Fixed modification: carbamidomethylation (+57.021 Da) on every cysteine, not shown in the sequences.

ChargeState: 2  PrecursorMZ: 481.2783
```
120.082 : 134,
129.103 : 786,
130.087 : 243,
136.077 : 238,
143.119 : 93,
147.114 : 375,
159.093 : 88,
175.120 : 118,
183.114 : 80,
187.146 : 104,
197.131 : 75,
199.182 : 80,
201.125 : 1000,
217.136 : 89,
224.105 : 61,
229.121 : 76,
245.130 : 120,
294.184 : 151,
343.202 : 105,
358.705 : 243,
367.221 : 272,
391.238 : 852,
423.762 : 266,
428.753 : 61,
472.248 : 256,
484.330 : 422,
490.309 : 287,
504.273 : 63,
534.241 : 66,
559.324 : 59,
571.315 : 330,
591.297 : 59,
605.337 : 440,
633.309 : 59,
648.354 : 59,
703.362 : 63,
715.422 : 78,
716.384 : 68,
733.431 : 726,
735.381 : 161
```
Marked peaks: 120.082 [F immonium], 129.103 [y1-H2O], 130.087 [y1-NH3], 147.114 [y1], 197.131 [int VP], 201.125 [a2], 217.136 [int PF-CO], 229.121 [b2], 245.130 [int PF], 294.184 [y2], 343.202 [int KN(+0.98)V], 358.705 [y6-NH3^2+], 367.221 [y6^2+], 391.238 [y3], 423.762 [y7^2+], 472.248 [b4], 490.309 [y4], 571.315 [b5], 605.337 [y5], 733.431 [y6]
Proposed sequence: DIKN(+0.98)VPFK [0.99]
Modified residues: deamidation on N4
Chemical formula: C45H72N10O13
Theoretical neutral mass: 960.5280 Da
Matched intensity: 77%
Cleavages seen: 7 of 7
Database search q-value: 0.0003
Source protein: Stress-70 protein, mitochondrial (HSPA9, P38646)
Protein positions: 136-143
Protein's organism: Homo sapiens

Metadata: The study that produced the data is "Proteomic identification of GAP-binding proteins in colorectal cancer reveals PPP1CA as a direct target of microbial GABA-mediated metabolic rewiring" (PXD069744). The sample originates from Homo sapiens. Experimental condition: strain: RKO; material: cell lysate; health: colorectal cancer; treatment: vehicle (DMSO). Digest: trypsin. Tandem mass spectra were obtained on Orbitrap Fusion Lumos by means of HCD fragmentation.